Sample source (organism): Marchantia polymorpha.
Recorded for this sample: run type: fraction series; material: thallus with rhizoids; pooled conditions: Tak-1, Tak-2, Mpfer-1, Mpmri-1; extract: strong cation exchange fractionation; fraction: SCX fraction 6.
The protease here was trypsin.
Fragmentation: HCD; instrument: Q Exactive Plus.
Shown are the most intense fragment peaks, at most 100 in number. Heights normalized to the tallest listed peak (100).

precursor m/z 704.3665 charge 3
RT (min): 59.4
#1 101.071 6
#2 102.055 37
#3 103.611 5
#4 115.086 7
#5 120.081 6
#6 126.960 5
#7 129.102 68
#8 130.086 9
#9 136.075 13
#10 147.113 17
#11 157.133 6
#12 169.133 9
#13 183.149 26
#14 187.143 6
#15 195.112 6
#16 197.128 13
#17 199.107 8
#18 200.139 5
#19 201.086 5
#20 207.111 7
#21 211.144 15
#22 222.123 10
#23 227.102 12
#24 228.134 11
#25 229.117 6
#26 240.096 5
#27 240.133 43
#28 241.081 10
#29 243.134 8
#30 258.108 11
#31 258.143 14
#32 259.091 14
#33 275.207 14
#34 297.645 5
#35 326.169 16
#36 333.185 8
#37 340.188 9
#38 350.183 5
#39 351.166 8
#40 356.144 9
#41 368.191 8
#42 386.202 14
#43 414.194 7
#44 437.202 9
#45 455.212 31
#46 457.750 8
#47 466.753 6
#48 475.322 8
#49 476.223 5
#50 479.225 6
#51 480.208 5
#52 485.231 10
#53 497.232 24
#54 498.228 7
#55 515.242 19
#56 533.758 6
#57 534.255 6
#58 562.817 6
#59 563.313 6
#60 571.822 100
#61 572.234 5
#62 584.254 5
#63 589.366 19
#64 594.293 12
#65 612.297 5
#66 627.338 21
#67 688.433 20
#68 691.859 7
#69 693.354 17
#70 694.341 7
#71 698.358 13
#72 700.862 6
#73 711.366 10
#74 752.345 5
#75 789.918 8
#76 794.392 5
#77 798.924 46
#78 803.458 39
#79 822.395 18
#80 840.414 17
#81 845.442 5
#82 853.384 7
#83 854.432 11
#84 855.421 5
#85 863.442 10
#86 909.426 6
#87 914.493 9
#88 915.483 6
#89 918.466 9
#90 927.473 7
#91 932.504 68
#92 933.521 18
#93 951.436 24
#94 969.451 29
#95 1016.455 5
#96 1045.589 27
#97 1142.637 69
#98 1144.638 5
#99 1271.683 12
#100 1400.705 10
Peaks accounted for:
101.07 imm Q
102.06 a1
129.10 y1-H2O
130.09 y1-NH3
147.11 y1
169.13 internal-PV-CO
183.15 internal-PL-CO
197.13 internal-PV
199.11 internal-EP-CO
211.14 internal-PL
227.10 internal-EP
229.12 internal-VE
240.10 internal-QE-H2O
240.13 b2-H2O
241.08 internal-EE-H2O
243.13 internal-LE
258.11 internal-QE
258.14 b2
259.09 internal-EE
275.21 y2
297.65 b5-H2O++
326.17 internal-EPV
340.19 internal-EPL
356.14 internal-EEP
368.19 b3-H2O
386.20 b3
455.21 internal-EPVE
457.75 y8-H2O++
466.75 y8++
475.32 y4
476.22 b8-H2O++
485.23 b8++
497.23 b4-H2O
515.24 b4
533.76 b9++
562.82 y10-H2O++
563.31 y10-NH3++
571.82 y10++
589.37 y5
594.29 b5-H2O
612.30 b5
627.34 y11-H2O++
688.43 y6
691.86 y12-H2O++
693.35 b6-H2O
694.34 b6-NH3
698.36 precursor-H2O+++
700.86 y12++
711.37 b6
789.92 y14-H2O++
798.92 y14++
803.46 y7
822.40 b7-H2O
840.41 b7
853.38 b15-H2O++
854.43 y15-H2O++
863.44 y15++
914.49 y8-H2O
915.48 y8-NH3
918.47 y16-H2O++
927.47 y16++
932.50 y8
951.44 b8-H2O
969.45 b8
1045.59 y9
1142.64 y10
1271.68 y11
1400.71 y12
Interpretation: EKQEPVEEPLEDVNSLKK (99%)
Modifications: none
Chemical formula: C91H151N23O34
Backbone bonds with an ion: 15 of 17
Order taken from the database: E1-K2, S15-L16